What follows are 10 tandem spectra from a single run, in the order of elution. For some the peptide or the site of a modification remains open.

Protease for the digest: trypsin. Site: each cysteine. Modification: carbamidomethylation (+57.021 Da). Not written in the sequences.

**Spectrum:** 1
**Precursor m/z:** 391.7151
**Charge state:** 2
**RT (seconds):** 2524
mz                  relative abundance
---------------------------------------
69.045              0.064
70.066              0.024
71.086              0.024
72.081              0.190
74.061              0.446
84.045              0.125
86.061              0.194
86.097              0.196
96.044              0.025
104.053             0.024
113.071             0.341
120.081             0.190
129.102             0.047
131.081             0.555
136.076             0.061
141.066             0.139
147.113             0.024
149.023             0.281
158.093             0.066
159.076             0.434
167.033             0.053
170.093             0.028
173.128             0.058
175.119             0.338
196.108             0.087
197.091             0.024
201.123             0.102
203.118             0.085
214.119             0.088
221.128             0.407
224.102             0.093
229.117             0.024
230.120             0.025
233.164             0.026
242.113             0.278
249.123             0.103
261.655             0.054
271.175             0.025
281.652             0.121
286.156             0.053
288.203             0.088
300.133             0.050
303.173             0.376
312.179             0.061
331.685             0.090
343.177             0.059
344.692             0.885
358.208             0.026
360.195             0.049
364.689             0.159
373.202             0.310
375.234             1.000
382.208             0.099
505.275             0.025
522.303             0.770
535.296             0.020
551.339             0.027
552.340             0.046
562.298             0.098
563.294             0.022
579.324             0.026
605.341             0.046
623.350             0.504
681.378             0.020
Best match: GTTFSIR at M+1
Conf.: 99%
Identified fragments: y1 175.119, y2 288.203, y3 375.234, y4 522.303, y4++ 261.655, y5 623.350, y5++ 312.179, b2 159.076, y1-NH3 158.093, y2-NH3 271.175, y3-NH3 358.208, y4-NH3 505.275, y5-H2O 605.341, y5-H2O++ 303.173, b2-H2O 141.066, b3-H2O 242.113, a2 131.081, p-H2O++ 382.208, int(SI-CO) 173.128, int(SI) 201.123, int(TF-CO) 221.128, int(TF) 249.123, immonium T 74.061, immonium L/I 86.097, immonium F 120.081

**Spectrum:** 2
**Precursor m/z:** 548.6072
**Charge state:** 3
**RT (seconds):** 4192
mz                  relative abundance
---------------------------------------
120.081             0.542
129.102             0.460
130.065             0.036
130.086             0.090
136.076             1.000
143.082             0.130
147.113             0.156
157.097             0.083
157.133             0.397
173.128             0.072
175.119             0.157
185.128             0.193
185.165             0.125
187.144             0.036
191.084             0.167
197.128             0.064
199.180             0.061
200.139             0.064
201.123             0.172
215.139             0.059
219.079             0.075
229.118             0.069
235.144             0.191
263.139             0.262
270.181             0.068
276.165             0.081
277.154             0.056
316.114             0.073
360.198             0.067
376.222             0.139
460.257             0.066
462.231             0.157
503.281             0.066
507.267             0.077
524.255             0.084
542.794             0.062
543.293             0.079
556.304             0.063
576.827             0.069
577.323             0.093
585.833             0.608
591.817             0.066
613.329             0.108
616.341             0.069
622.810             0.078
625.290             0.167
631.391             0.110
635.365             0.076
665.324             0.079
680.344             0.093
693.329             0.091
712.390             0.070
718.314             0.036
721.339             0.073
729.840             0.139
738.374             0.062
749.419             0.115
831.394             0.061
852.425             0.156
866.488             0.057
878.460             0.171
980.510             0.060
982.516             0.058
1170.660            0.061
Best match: ALEDAYKNLYGETR at M+1
Conf.: 99%
Identified fragments: y1 175.119, y2 276.165, y4 462.231, y5 625.290, y6 738.374, y7 852.425, y8 980.510, y11++ 665.324, y12++ 729.840, b2 185.128, y6-NH3 721.339, a2 157.133, int(EDA) 316.114, immonium Y 136.076

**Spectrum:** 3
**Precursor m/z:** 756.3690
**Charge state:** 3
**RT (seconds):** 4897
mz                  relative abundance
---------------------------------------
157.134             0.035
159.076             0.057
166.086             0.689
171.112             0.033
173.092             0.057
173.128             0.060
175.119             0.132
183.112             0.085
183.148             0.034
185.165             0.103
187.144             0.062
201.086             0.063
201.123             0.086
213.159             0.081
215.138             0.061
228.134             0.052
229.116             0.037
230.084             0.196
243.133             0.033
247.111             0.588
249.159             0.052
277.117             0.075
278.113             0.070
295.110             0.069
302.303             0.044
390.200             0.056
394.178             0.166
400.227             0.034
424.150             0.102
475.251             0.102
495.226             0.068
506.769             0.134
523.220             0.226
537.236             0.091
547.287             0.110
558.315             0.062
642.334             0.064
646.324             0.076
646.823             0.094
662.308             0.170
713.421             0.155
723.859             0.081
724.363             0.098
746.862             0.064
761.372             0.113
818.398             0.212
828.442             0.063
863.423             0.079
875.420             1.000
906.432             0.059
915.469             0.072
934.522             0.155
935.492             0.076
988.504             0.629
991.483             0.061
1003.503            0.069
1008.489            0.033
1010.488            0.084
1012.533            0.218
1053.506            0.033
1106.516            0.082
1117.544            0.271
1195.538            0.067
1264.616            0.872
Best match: AEYKNQLGSDFPSDPVEQLK at M+2
Conf.: 75%
Alternative assignments: AEYKN(deam)QLGSDFPSDPVEQLK at M+1 [5%]
Deamidation and a 13C precursor both add about 1 Da.
Identified fragments (top candidate): y6 713.421, y7 828.442, y8 915.469, y9 1012.533, y9++ 506.769, b2 201.086, b9 991.483, b10 1106.516, a2 173.092

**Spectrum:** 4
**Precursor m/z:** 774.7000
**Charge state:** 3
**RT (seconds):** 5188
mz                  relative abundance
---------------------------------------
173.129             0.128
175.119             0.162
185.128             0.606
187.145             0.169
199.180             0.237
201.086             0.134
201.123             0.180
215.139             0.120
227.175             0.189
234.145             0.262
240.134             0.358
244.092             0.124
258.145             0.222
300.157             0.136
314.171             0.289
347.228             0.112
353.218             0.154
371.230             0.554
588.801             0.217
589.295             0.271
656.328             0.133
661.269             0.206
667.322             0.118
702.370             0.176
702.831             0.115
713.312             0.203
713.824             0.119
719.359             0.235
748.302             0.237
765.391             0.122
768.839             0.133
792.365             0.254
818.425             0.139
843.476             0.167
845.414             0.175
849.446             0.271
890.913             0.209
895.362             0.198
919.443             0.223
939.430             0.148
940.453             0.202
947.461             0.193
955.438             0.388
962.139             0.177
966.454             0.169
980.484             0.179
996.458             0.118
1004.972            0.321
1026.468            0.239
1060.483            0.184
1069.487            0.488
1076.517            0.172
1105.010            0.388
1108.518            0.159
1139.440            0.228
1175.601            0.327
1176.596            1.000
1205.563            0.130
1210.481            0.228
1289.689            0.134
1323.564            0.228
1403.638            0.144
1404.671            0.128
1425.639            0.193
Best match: IAEVENIQPTEEEVNEEISK, carrying a sodium ion in place of a proton (+21.982 Da) at an undetermined site
Conf.: 90%
Identified fragments: y2 234.145, y3 347.228, y6 719.359, y7 818.425, y8 947.461, y9 1076.517, y12 1425.639, y12++ 713.312, y15++ 890.913, y16++ 955.438, y17++ 1004.972, y18++ 1069.487, y19++ 1105.010, b2 185.128, b3 314.171, b6 656.328, y13-NH3++ 768.839, y17-NH3++ 996.458, y18-H2O++ 1060.483, int(AEV) 300.157

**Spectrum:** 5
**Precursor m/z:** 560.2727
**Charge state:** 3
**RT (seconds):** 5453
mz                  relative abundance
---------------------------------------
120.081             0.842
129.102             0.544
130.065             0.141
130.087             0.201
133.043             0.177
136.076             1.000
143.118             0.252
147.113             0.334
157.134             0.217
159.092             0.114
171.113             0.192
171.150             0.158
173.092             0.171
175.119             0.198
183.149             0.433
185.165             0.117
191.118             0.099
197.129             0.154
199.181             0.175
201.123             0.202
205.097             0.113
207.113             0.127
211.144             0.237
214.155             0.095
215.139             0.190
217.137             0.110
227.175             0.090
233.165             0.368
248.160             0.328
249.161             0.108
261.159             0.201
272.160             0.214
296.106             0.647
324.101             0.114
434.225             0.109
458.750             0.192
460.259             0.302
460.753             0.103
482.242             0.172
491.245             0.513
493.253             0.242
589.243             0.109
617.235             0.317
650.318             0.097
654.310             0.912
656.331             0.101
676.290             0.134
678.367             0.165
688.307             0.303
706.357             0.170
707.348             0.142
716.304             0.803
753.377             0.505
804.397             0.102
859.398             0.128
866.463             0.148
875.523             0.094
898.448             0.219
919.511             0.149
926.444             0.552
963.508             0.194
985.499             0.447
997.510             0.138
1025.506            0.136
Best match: no confident match

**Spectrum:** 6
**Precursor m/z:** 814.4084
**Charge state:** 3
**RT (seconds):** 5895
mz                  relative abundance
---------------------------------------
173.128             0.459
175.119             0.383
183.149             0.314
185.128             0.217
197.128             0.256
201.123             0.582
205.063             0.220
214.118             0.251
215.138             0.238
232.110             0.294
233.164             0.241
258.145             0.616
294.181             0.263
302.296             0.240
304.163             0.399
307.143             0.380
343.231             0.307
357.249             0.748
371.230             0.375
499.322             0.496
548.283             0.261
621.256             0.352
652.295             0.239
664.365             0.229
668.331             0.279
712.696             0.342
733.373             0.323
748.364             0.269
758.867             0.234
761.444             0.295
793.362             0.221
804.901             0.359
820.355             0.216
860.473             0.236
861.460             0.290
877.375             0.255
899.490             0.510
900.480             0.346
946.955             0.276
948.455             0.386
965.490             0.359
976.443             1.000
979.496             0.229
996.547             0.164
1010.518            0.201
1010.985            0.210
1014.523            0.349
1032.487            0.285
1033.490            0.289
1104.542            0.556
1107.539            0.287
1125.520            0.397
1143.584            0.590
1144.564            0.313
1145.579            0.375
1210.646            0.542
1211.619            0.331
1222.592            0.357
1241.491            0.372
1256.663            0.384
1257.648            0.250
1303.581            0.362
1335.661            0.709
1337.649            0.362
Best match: SRFEGNEGVKPLSDFIDQICK at M+2
Conf.: 90%
Identified fragments: y2 307.143, y4 548.283, y9 1125.520, y11 1335.661, y11++ 668.331, b7 820.355, b8 877.375, b9 976.443, b10 1104.542, b14++ 758.867, a9 948.455

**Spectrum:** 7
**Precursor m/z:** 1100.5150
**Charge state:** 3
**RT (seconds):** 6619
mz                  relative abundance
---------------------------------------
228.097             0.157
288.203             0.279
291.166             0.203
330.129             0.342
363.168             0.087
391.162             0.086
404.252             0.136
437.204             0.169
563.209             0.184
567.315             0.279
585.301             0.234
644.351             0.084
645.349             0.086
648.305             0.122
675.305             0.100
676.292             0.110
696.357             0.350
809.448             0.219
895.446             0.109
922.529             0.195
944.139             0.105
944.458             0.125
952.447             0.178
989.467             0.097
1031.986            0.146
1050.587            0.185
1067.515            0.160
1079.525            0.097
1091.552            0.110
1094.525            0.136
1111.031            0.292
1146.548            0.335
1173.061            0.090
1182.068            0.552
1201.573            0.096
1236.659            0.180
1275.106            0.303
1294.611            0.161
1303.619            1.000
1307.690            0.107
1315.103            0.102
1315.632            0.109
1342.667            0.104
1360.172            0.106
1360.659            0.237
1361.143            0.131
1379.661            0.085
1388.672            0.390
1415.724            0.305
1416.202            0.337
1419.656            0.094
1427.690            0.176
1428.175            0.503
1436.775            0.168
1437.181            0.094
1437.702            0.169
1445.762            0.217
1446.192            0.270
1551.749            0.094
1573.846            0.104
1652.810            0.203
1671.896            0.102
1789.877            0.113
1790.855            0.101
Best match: ASSYNGLGWAASASGEHTDEAWQLIEYLGSK at M+1
Conf.: 70%
Alternative assignments: ASSYN(deam)GLGWAASASGEHTDEAWQLIEYLGSK [30%]
Deamidation and a 13C precursor both add about 1 Da.
Identified fragments (top candidate): y3 291.166, y4 404.252, y5 567.315, y6 696.357, y7 809.448, y8 922.529, y9 1050.587, y10 1236.659, y11 1307.690, y14 1652.810, y15 1789.877, y15++ 895.446, y18++ 1031.986, y19++ 1067.515, y20++ 1111.031, y21++ 1146.548, y22++ 1182.068, y23++ 1275.106, y24++ 1303.619, y25++ 1360.172, y26++ 1388.672, y11-H2O++ 645.349, y22-H2O++ 1173.061, y24-H2O++ 1294.611, y26-H2O++ 1379.661, y27-NH3++ 1437.181, b3-H2O 228.097, b4-H2O 391.162, b6-NH3 563.209, b7-H2O 675.305, b7-NH3 676.292, p-NH3+++ 1094.525

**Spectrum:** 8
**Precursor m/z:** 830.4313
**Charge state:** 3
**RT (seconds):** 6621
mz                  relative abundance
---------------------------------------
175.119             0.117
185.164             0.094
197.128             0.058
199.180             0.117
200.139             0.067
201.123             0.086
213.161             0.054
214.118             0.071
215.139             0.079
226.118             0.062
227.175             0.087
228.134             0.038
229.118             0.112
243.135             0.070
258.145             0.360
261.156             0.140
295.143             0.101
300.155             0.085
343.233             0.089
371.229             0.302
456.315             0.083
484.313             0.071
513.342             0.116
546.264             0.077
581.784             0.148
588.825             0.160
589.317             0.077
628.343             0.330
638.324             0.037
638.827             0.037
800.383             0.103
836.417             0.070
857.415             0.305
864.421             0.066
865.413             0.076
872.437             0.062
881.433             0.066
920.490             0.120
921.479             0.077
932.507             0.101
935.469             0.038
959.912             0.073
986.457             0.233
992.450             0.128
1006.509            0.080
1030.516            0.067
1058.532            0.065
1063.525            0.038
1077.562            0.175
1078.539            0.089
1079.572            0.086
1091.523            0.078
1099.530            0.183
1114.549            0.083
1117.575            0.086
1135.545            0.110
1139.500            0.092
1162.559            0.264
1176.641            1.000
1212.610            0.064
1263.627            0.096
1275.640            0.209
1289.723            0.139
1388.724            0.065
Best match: KAAAMEGADFVALILEGGDPNGVNK at M+2
Conf.: 90%
Identified fragments: y2 261.156, y6 628.343, y8 800.383, y9 857.415, y10 986.457, y11 1099.530, y12 1212.610, b2 200.139, b10 992.450, b11 1091.523, b11++ 546.264, b12 1162.559, b12++ 581.784, b13 1275.640, b13++ 638.324, b14 1388.724, a11 1063.525, int(AAA) 214.118, int(LEG) 300.155, b13++ isotope 638.827

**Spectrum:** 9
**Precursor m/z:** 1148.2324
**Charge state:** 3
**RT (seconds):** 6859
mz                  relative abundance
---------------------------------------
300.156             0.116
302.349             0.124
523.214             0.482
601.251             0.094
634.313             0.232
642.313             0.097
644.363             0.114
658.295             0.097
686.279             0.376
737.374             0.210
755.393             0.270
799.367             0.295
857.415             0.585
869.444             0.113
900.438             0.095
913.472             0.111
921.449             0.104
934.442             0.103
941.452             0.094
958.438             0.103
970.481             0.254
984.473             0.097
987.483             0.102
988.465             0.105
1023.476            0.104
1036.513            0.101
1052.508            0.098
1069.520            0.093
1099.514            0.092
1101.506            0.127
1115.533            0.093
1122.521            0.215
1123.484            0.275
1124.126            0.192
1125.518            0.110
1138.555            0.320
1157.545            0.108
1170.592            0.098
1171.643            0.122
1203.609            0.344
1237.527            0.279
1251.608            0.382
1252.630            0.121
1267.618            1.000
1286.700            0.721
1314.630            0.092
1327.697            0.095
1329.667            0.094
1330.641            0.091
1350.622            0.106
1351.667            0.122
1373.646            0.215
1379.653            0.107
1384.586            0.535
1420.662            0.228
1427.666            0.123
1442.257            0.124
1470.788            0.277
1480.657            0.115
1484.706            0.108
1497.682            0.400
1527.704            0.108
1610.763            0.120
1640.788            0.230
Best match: AVEAGVDIIDTAMSPFALGTSQPATEVM(ox)VETFK at M+1
Conf.: 90%
Identified fragments: y7 869.444, y9 1099.514, y10 1170.592, y11 1267.618, y11++ 634.313, y15 1640.788, b3 300.156, b7 642.313, b8 755.393, b14 1373.646, y20-H2O++ 1069.520, b8-H2O 737.374

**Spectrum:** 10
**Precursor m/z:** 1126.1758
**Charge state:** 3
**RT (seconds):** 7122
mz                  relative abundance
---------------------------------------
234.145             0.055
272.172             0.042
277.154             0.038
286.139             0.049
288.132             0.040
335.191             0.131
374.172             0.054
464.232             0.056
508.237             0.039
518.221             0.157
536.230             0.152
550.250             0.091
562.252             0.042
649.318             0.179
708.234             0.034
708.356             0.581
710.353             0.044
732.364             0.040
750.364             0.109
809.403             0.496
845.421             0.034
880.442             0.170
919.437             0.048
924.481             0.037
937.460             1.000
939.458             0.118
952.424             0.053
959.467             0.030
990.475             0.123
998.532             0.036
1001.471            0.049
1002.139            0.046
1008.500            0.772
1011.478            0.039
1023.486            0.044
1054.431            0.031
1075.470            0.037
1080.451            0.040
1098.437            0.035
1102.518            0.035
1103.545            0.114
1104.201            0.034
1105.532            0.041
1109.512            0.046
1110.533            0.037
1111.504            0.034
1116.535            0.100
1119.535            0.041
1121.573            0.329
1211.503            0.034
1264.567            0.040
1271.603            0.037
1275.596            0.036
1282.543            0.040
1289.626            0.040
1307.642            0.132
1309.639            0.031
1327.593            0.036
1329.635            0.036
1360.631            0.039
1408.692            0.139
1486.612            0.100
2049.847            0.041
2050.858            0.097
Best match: AVDSYITSDSGDAGFFDSMTWLAGATPFETSK at M+2
Conf.: 99%
Identified fragments: y2 234.145, y3 335.191, y4 464.232, y6 708.356, y7 809.403, y8 880.442, y9 937.460, y10 1008.500, y11 1121.573, y13 1408.692, b3 286.139, b5 536.230, b6 649.318, b7 750.364, b9 952.424, b12 1211.503, b13 1282.543, b15 1486.612, y10-H2O 990.475, b5-H2O 518.221, b7-H2O 732.364, b20-H2O 2049.847, a5 508.237, int(YI) 277.154, int(TW) 288.132, int(PFE) 374.172, int(PFETS) 562.252, b20-H2O isotope 2050.858